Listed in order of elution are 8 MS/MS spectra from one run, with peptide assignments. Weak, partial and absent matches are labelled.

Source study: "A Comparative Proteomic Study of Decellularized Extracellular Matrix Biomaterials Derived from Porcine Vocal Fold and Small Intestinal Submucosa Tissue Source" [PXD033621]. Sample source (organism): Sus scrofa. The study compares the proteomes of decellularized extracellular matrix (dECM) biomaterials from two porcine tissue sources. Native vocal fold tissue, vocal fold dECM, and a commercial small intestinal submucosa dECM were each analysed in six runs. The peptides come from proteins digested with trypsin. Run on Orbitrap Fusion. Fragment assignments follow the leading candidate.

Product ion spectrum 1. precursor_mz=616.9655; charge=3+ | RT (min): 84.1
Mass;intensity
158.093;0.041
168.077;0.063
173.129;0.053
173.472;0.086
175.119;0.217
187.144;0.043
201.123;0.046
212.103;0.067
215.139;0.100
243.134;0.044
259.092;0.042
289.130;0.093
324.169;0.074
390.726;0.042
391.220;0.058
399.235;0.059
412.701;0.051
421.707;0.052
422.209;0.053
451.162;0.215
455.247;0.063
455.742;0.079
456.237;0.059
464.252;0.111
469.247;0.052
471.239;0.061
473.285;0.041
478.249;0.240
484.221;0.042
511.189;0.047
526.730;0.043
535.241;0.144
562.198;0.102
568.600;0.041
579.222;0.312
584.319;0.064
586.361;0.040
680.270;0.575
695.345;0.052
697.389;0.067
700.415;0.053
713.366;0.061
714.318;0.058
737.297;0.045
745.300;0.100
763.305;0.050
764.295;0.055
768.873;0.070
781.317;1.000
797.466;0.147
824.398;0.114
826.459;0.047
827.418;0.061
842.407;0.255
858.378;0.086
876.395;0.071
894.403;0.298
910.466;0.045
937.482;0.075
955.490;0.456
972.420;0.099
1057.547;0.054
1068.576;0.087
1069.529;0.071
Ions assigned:
- y1 +R, 175.119
- y3 +C[+58.0055]D, 451.162
- y4 +Q, 579.222
- y5 +T, 680.270
- y6 +T, 781.317
- y7 +L, 894.403
- b2 +K[+58.0055]H, 324.169
- b3 +F, 471.239
- b4 +L, 584.319
- b5 +E, 713.366
- b6 +E, 842.407
- b6^2, 421.707
- b7 +L, 955.490
- b7^2, 478.249
- b8 +L, 1068.576
- y1-NH3, 158.093
- y4-NH3, 562.198
- y6-H2O, 763.305
- y6-NH3, 764.295
- y7-H2O, 876.395
- b6-H2O, 824.398
- b6-H2O^2, 412.701
- b7-H2O, 937.482
- b7-H2O^2, 469.247
- int LT-CO, 187.144
- int LT, 215.139
- int LE, 243.134
- int EE, 259.092
- b6^2 M+1, 422.209
Putative IDs:
1) K[+58.0055]HFLEELLTTQC[+58.0055]DR | medium, 70%
Measured neutral mass: 1847.875 Da

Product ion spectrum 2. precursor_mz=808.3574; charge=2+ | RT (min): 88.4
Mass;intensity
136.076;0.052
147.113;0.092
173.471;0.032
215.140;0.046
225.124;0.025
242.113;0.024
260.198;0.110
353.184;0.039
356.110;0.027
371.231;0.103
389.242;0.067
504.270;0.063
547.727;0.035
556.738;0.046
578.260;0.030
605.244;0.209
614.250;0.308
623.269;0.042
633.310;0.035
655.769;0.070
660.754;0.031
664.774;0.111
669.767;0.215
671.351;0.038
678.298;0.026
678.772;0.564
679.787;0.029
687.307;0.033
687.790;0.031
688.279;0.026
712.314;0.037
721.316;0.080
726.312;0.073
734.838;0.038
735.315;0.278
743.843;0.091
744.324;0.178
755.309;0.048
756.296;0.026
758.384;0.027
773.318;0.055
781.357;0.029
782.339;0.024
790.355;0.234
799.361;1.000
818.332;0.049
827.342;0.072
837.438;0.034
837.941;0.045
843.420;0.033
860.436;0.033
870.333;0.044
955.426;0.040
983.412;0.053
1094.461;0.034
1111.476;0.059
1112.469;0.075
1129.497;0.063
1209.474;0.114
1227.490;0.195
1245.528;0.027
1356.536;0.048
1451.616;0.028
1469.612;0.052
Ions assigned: no assignments
Putative IDs: unidentified
Measured neutral mass: 1614.700 Da

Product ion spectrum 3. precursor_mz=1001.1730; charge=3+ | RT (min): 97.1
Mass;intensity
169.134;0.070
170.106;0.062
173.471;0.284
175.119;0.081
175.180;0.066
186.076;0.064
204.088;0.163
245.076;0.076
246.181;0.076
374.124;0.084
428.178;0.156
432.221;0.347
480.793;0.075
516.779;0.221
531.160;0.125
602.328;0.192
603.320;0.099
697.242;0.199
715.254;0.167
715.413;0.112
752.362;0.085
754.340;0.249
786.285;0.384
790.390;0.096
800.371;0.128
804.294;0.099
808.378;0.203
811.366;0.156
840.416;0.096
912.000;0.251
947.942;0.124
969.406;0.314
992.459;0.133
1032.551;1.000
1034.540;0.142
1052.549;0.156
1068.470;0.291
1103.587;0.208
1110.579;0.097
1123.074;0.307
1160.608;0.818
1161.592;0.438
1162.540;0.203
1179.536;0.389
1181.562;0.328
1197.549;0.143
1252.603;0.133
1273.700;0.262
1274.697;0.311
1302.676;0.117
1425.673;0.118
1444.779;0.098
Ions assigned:
- y1 +R, 175.119
- y4 +P[+15.9949]GS, 432.221
- y6 +GL, 602.328
- y7 +L, 715.413
- y10 +P[+15.9949]GF, 1032.551
- y10^2, 516.779
- y11 +A, 1103.587
- y12 +G, 1160.608
- y13 +L, 1273.700
- y19^2, 912.000
- b5, 428.178
- b9, 754.340
- b10 +G, 811.366
- b14, 1179.536
- y13 M+1, 1274.697
Putative IDs:
1) GPSGEPGTAGPP[+15.9949]GTPGPQGILGAP[+15.9949]GFLGLP[+15.9949]GSR | very low, 35%
Measured neutral mass: 3000.497 Da

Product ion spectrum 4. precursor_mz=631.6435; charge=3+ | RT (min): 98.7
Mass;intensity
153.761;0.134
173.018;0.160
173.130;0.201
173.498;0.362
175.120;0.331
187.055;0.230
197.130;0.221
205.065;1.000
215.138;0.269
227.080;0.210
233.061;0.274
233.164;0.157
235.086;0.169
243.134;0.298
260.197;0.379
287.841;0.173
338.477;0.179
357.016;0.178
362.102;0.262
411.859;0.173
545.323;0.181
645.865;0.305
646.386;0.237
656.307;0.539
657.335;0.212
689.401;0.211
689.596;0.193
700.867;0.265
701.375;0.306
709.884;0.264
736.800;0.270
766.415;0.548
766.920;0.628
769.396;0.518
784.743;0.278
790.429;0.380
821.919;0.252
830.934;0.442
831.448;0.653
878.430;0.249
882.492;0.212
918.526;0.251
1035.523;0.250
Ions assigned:
- y2 +LK, 260.197
- y7, 790.429
- y8 +K, 918.526
- y13^2, 766.415
- y14^2 +E, 830.934
- b2 +C[+58.0055]A, 233.061
- b3 +E, 362.102
- y12-H2O^2, 700.867
- a2, 205.065
- y12-H2O^2 M+1, 701.375
- y13^2 M+1, 766.920
Putative IDs:
1) C[+58.0055]AELEEELKTVTNN[+0.9840]LK | medium, 65%
2) C[+58.0055]AELEEELKTVTN[+0.9840]NLK | very low, 20%
Positional isomers that this scan does not fully resolve.
Measured neutral mass: 1891.909 Da

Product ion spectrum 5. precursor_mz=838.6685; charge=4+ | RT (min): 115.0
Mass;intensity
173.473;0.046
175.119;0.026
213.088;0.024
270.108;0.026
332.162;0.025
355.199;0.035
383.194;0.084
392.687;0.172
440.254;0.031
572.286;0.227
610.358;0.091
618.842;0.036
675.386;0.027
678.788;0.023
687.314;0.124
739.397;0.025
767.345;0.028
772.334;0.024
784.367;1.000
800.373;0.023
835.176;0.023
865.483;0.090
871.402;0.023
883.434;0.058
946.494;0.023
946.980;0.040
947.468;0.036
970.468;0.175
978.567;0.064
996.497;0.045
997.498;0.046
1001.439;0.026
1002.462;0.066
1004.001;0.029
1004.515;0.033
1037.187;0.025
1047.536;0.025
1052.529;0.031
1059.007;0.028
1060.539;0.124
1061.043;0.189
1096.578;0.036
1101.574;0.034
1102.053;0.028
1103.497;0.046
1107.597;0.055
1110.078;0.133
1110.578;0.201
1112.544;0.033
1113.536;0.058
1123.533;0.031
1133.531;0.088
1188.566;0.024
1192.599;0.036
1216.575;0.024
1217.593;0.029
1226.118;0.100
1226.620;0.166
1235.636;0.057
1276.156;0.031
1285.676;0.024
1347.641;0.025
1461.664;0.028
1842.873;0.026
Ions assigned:
- y1 +R, 175.119
- y4 +SYF, 572.286
- y5 +D, 687.314
- y6 +P, 784.367
- y6^2, 392.687
- y7 +V, 883.434
- y8 +S, 970.468
- y9 +Y, 1133.531
- y11 +N[+0.9840]V, 1347.641
- y12 +N, 1461.664
- y16^2, 1002.462
- y17^2 +L, 1059.007
- b4, 440.254
- b6 +GL, 610.358
- b9 +PSA, 865.483
- b10 +L, 978.567
- b19^2, 1060.539
- b20^2 +V, 1110.078
- y6-NH3, 767.345
- b22-H2O^2, 1226.118
- b22-NH3^2, 1226.620
- b23-NH3^2, 1276.156
- int PD, 213.088
- int PDG, 270.108
- int GLPS, 355.199
- int PDGL, 383.194
- b19^2 M+1, 1061.043
- b20^2 M+1, 1110.578
Putative IDs:
1) KVPDGLPSALEQLYLEHNN[+0.9840]VYSVPDSYFR | medium, 80%
2) KVPDGLPSALEQLYLEHN[+0.9840]NVYSVPDSYFR | very low, 20%
Positional isomers that this scan does not fully resolve.
Measured neutral mass: 3350.645 Da

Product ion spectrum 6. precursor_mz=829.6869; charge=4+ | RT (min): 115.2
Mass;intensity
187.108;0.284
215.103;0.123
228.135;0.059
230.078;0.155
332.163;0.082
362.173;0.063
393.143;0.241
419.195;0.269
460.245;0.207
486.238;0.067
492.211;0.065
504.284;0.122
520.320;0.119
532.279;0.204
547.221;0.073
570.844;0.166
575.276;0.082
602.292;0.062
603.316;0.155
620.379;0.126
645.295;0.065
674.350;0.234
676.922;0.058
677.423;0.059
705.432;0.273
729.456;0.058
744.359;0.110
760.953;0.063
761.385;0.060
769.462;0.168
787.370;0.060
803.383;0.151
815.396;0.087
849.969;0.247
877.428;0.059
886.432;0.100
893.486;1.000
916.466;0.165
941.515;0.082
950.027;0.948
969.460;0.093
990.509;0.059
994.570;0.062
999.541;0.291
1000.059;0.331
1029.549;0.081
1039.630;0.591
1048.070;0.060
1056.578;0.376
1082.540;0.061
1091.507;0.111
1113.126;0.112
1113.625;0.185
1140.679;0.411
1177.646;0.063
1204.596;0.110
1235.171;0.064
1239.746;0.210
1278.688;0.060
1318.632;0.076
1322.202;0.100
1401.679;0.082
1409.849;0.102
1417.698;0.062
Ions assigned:
- y7, 729.456
- y10 +PGR, 1039.630
- y10^2, 520.320
- y11 +T, 1140.679
- y11^2, 570.844
- y12 +V, 1239.746
- y12^2, 620.379
- y13^2 +L, 676.922
- y14 +G, 1409.849
- y14^2, 705.432
- y15^2 +Q, 769.462
- y16^2 +C[+58.0055], 849.969
- y17^2 +S, 893.486
- y18^2 +I, 950.027
- y20^2 +NV, 1056.578
- y21^2 +L, 1113.126
- b2 +DV, 215.103
- b3 +F, 362.173
- b4 +G, 419.195
- b5 +L, 532.279
- b6 +A, 603.316
- b7 +A, 674.350
- b8 +S, 761.385
- b11 +SDQ, 1091.507
- b12 +L, 1204.596
- b13 +N, 1318.632
- b14 +V, 1417.698
- y15-NH3^2, 760.953
- y18-NH3^2, 941.515
- y20-NH3^2, 1048.070
- a2, 187.108
- a5, 504.284
- int LN, 228.135
- y13^2 M+1, 677.423
- y21^2 M+1, 1113.625
Putative IDs:
1) DVFGLAASSDQLNVISC[+58.0055]QGLVTPGRP[+15.9949]GISLVK | medium, 65%
Measured neutral mass: 3314.718 Da

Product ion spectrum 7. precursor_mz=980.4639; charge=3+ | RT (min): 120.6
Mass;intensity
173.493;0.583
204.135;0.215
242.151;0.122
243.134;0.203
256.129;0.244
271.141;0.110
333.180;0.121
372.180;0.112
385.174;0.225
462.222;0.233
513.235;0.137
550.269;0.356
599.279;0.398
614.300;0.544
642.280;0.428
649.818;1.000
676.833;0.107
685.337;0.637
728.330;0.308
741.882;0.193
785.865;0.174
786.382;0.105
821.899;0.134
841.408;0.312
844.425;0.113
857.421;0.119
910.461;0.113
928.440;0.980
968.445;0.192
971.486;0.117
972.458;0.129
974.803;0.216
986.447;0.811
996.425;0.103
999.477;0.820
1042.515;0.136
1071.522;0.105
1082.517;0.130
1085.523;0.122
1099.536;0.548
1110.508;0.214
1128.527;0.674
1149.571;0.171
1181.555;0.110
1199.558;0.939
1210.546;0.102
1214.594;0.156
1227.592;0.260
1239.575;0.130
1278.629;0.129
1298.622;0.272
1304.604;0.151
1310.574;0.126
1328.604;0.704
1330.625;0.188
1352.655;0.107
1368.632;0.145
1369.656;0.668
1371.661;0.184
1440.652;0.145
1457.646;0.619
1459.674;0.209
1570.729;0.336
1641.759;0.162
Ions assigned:
- y2 +GK, 204.135
- y3 +E, 333.180
- y4 +E, 462.222
- y5 +H, 599.279
- y6 +E, 728.330
- y7 +L, 841.408
- y8 +S, 928.440
- y9 +A, 999.477
- y10 +E, 1128.527
- y11 +A, 1199.558
- y12 +E, 1328.604
- y13 +E, 1457.646
- y14 +L, 1570.729
- y14^2, 785.865
- y15 +A, 1641.759
- y20^2, 1085.523
- y21^2 +K, 1149.571
- b2 +[+27.9949]-QV, 256.129
- b3 +E, 385.174
- b4 +Q, 513.235
- b5 +E, 642.280
- b8 +KSE, 986.447
- b9 +I, 1099.536
- b9^2, 550.269
- b10 +Q, 1227.592
- b10^2, 614.300
- b11 +A, 1298.622
- b11^2, 649.818
- b12 +A, 1369.656
- b12^2, 685.337
- b13^2 +L, 741.882
- b22^2, 1239.575
- b24^2 +EE, 1368.632
- y10-H2O, 1110.508
- y11-H2O, 1181.555
- y12-H2O, 1310.574
- b8-H2O, 968.445
- b9-NH3, 1082.517
- b10-NH3, 1210.546
- b12-NH3, 1352.655
- b12-NH3^2, 676.833
- precursor-NH3^3, 974.803
- int IQ, 242.151
- int EI, 243.134
- int QAA, 271.141
- int LEE, 372.180
Putative IDs:
1) [+27.9949]-QVEQEKSEIQAALEEAEASLEHEEGK | fairly high, 90%
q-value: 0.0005
Measured neutral mass: 2938.370 Da

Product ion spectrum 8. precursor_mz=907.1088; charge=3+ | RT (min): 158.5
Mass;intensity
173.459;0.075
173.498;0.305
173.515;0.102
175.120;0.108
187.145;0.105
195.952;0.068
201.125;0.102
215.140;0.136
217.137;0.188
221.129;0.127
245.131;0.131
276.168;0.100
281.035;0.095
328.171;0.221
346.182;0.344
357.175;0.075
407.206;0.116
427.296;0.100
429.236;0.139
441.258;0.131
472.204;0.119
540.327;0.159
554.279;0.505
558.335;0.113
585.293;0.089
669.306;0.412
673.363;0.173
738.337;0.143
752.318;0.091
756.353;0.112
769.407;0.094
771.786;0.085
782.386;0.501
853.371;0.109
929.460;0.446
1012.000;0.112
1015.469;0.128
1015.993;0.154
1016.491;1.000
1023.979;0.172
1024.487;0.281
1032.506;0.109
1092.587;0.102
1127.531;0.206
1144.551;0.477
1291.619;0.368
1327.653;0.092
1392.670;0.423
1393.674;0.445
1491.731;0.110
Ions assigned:
- y1 +R, 175.120
- y2 +T, 276.168
- y3 +M, 407.206
- y4 +F, 554.279
- y5 +D, 669.306
- y6 +I, 782.386
- y7 +F, 929.460
- y8 +S, 1016.491
- y9 +Q, 1144.551
- y10 +F, 1291.619
- y11 +T, 1392.670
- y12 +V, 1491.731
- y18^2, 1023.979
- b2 +IM, 245.131
- b3 +T, 346.182
- b5 +LV, 558.335
- b6 +D, 673.363
- b11, 1127.531
- b13 +TV, 1327.653
- y18-NH3^2, 1015.469
- b3-H2O, 328.171
- b4-H2O, 441.258
- b5-H2O, 540.327
- a2, 217.137
- int TL-CO, 187.145
- int TV, 201.125
- int TL, 215.140
- int TLVD, 429.236
- y18^2 M+1, 1024.487
- y11 M+1, 1393.674
Putative IDs:
1) IMTLVDPN[+0.9840]GQGTVTFQSFIDFMTR | medium, 75%
Measured neutral mass: 2718.305 Da